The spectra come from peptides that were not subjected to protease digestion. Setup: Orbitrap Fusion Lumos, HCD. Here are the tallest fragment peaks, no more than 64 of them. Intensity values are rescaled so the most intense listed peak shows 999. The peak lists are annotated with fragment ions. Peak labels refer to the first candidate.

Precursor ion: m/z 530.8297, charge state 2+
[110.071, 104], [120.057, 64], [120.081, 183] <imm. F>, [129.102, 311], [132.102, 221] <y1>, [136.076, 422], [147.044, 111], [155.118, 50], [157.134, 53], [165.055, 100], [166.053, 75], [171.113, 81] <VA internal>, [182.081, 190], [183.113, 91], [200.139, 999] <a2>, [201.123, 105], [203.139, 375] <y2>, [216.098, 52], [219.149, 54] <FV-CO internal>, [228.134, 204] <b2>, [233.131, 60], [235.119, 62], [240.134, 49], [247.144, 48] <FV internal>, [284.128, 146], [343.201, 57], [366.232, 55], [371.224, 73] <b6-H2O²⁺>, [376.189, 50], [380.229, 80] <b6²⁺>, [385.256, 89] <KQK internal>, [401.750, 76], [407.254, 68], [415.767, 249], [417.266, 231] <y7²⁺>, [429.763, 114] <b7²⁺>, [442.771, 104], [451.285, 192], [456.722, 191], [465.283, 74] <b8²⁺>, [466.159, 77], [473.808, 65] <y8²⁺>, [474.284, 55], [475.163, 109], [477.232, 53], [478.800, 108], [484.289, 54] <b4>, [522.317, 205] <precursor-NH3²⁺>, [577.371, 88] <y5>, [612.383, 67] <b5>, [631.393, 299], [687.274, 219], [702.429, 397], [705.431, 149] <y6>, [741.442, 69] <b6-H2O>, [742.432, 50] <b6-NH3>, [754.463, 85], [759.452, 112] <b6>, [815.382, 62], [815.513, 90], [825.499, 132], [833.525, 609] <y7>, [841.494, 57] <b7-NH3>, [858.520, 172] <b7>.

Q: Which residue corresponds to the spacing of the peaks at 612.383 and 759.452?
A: A residue mass of 147.068, that of phenylalanine (F), matches the observed gap of 147.069.

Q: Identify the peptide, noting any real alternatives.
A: NIKQKFVAL
Conf.: very high
Could also be: none in contention

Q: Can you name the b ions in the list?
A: b2, b4, b5, b6, b7 and b8.